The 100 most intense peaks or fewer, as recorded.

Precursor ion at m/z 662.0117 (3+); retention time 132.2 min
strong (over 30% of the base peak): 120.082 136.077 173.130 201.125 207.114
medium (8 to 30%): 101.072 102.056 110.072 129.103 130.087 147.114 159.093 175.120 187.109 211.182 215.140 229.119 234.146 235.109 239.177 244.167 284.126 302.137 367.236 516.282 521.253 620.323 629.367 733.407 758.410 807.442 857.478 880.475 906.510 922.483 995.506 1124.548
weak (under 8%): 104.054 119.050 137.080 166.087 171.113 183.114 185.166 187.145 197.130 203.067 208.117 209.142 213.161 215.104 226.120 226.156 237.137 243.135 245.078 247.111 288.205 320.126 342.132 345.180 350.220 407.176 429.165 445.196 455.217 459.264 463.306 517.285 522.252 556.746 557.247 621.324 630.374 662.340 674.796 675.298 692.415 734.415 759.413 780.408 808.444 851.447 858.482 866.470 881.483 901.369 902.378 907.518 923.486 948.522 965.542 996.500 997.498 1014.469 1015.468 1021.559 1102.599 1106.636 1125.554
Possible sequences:
1) ITEESPEDLIVEIGGSAPK - near certain, 99%
Elemental formula: C86H142N20O33
Theoretical neutral mass: 1983.0048 Da
Matched intensity: 20%
Bond coverage: 9 of 18
From protein: Carnitine O-acetyltransferase, mitochondrial (CAT2, Q5AMQ5)
Protein positions: 360-378
Observed mass: 1983.013 Da
Ions assigned: 129.103 [y1-H2O], 244.167 [y2], 516.282 [y6], 147.114 [y1], 857.478 [y9], 102.056 [immonium E], 758.410 [y8], 629.367 [y7], 215.140 [b2], 130.087 [y1-NH3], 858.482 [y9 M+1], 1014.469 [b9], 187.145 [a2], 197.130 [b2-H2O], 759.413 [y8 M+1], 517.285 [y6 M+1], 226.156 [y2-H2O], 455.217 [b4-H2O], 630.374 [y7 M+1], 1015.468 [b9 M+1], 459.264 [y5]

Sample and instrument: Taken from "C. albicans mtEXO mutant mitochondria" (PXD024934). organism=Candida albicans. Sample conditions: material: isolated mitochondria; extract: FASP trypsin digest. Protease for the digest: trypsin. The instrument in this experiment was LTQ Orbitrap Elite; ions were fragmented by HCD.